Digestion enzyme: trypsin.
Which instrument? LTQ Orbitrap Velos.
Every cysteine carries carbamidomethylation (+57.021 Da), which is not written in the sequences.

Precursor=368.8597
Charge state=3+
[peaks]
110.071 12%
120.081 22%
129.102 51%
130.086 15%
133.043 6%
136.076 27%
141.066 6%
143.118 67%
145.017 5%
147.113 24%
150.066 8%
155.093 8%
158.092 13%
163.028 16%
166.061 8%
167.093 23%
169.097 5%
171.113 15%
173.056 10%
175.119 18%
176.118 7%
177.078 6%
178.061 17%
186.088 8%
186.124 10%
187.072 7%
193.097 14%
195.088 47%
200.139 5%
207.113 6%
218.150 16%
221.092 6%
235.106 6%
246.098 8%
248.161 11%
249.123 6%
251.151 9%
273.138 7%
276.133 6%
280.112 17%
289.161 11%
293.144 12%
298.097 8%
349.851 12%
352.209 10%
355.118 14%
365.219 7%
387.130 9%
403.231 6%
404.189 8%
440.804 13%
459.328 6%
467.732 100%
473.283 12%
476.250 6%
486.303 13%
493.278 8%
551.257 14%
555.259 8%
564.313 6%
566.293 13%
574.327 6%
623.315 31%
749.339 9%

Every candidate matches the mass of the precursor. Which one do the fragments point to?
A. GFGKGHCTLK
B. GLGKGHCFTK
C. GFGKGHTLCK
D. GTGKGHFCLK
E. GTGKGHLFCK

B; GLGKGHCFTK. Totals of matched b and y ions: 1 for A, 6 for B, 1 for C, 1 for D and 1 for E.

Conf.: confident, 99%
Peak assignments: H immonium (110.07), F immonium (120.08), y1-H2O (129.10), y1-NH3 (130.09), C(cam) immonium (133.04), a2 (143.12), y1 (147.11), b2 (171.11), a3 (200.14), y2 (248.16), y9^3 (349.85), internal GHC (355.12), y8^2 (467.73), y4 (555.26), y6 (749.34)